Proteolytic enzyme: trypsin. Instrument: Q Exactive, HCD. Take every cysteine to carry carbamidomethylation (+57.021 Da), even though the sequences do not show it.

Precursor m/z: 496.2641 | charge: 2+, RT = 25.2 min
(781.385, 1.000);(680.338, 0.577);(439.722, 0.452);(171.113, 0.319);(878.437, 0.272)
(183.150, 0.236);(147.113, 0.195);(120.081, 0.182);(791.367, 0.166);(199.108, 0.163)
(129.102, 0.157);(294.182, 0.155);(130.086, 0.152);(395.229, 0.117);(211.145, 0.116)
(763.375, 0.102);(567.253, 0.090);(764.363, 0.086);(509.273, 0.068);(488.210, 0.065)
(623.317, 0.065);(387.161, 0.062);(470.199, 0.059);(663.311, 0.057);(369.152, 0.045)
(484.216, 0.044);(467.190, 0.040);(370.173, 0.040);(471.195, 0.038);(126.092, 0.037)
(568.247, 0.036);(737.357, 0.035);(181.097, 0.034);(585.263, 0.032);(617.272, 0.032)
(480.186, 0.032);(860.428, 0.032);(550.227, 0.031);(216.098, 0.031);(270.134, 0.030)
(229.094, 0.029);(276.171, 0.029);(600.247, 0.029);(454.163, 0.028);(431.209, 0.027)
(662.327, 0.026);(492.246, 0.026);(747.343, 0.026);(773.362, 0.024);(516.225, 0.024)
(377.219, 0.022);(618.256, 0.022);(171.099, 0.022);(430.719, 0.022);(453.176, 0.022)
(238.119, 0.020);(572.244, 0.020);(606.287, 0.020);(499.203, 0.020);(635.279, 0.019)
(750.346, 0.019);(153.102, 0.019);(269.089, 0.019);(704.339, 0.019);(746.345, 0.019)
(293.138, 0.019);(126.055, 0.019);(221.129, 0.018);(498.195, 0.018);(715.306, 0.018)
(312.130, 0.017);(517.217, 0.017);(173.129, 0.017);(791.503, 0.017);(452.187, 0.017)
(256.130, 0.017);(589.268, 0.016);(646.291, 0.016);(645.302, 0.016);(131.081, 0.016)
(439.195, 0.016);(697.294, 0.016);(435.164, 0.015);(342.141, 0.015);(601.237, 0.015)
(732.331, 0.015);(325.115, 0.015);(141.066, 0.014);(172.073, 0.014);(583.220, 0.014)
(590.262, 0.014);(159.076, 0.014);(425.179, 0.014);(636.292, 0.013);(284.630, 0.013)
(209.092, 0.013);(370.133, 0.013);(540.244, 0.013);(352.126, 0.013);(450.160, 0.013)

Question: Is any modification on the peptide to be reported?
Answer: None to report.

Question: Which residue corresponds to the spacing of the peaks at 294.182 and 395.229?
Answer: gap=101.047; residue=threonine (T); residue mass=101.048

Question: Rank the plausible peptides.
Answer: IPTGNNTFK (0.99)

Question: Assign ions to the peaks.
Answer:
120.081 imm. F
129.102 y1-H2O
130.086 y1-NH3
131.081 TG-CO internal
141.066 TG-H2O internal
147.113 y1
159.076 TG internal
171.113 PT-CO internal
172.073 GN internal
181.097 PT-H2O internal
183.150 a2
199.108 PT internal
211.145 b2
216.098 NT internal
229.094 NN internal
238.119 PTG-H2O internal
256.130 PTG internal
276.171 y2-H2O
294.182 y2
370.173 PTGN internal
377.219 y3-H2O
387.161 TGNN internal
395.229 y3
430.719 y8-H2O++
431.209 y8-NH3++
439.722 y8++
484.216 PTGNN internal
492.246 y4-NH3
509.273 y4
585.263 PTGNNT internal
606.287 y5-NH3
623.317 y5
662.327 y6-H2O
663.311 y6-NH3
680.338 y6
763.375 y7-H2O
764.363 y7-NH3
781.385 y7
860.428 y8-H2O
878.437 y8

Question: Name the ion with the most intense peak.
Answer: Assignment for m/z 781.385: y7, i.e. the last 7 residues (TGNNTFK), charge 1+.

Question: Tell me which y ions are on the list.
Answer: y1, y2, y3, y4, y5, y6, y7 and y8.